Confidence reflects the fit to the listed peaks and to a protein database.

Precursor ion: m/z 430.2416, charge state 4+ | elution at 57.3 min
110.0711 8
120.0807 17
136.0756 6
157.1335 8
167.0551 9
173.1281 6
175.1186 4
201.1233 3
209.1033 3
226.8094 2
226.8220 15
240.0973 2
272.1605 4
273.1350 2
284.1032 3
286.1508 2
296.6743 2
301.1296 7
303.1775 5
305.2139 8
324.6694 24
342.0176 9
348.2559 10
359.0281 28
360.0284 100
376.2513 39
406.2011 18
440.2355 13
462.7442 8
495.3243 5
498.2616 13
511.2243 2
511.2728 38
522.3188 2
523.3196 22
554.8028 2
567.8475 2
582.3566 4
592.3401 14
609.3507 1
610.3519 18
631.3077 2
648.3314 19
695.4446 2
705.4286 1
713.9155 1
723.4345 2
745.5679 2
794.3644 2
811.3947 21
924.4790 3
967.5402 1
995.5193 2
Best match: [+304.2071]-AFSLAIYHAHQR
Match confidence: confident
Elemental formula: C73[13C]7H121N21[15N]2O19
Monoisotopic mass: 1716.9385 Da
Cleavages seen: 11 of 11
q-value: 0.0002
Neutral mass: 1716.937 Da
Annotated peaks:
110.0711,imm(H)
120.0807,imm(F)
136.0756,imm(Y)
173.1281,internal SL-CO
175.1186,y1
201.1233,internal SL
209.1033,internal HA
272.1605,internal SLA
273.1350,internal YH-CO
286.1508,y2-NH3
301.1296,internal YH
303.1775,y2
305.2139,tag ion
324.6694,y5^2
348.2559,a1
376.2513,b1
406.2011,y6^2
440.2355,y3
462.7442,y7^2
495.3243,a2
498.2616,y8^2
511.2728,y4
523.3196,b2
554.8028,y9^2
582.3566,a3
592.3401,b3-H2O
610.3519,b3
631.3077,y5-NH3
648.3314,y5
695.4446,a4
705.4286,b4-H2O
723.4345,b4
794.3644,y6-NH3
811.3947,y6
924.4790,y7
995.5193,y8

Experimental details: Enzyme: trypsin. Recorded on Orbitrap Fusion Lumos.